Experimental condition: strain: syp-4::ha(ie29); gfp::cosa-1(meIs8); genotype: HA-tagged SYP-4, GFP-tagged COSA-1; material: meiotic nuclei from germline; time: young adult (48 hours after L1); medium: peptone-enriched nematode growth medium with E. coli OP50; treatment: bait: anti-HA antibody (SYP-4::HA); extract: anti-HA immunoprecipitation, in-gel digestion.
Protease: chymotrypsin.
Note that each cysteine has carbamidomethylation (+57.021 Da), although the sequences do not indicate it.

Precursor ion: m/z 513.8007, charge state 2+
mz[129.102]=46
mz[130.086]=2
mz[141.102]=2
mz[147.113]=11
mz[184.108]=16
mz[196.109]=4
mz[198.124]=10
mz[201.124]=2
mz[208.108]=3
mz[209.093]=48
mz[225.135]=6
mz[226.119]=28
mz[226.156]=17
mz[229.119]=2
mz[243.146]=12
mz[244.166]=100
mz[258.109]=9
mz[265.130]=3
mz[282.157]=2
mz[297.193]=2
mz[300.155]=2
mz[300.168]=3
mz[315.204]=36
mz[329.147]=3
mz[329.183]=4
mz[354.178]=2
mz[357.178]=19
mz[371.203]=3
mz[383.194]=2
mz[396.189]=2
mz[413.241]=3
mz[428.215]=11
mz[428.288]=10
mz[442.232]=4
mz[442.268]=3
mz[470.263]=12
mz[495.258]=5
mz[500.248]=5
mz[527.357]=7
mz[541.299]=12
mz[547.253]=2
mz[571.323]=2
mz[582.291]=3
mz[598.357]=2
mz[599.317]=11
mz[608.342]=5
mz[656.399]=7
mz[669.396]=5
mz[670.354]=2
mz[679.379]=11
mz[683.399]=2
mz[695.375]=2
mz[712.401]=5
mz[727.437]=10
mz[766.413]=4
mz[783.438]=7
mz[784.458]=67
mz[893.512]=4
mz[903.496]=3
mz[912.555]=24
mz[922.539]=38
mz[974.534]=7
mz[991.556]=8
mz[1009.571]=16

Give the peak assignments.
147.113 y1 +K
244.166 y2 +P
315.204 y3 +A
428.288 y4 +I
527.357 y5 +V
656.399 y6 +E
727.437 y7 +A
784.458 y8 +G
912.555 y9 +K
243.146 b2 +NK
300.168 b3 +G
371.203 b4 +A
500.248 b5 +E
599.317 b6 +V
712.401 b7 +I
783.438 b8 +A
129.102 y1-H2O
130.086 y1-NH3
226.156 y2-H2O
297.193 y3-H2O
225.135 b2-H2O
226.119 b2-NH3
282.157 b3-H2O
354.178 b4-NH3
582.291 b6-NH3
695.375 b7-NH3
766.413 b8-NH3
571.323 a6
201.124 internal EV-CO
229.119 internal EV
258.109 internal GAE
300.155 internal AEV
357.178 internal GAEV
413.241 internal AEVI

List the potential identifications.
NKGAEVIAPK
Confidence: 0.99
Runners-up: nothing close

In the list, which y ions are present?
y1, y2, y3, y4, y5, y6, y7, y8 and y9.

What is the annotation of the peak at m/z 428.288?
m/z 428.288: y4, the last 4 residues (IAPK), charge 1+.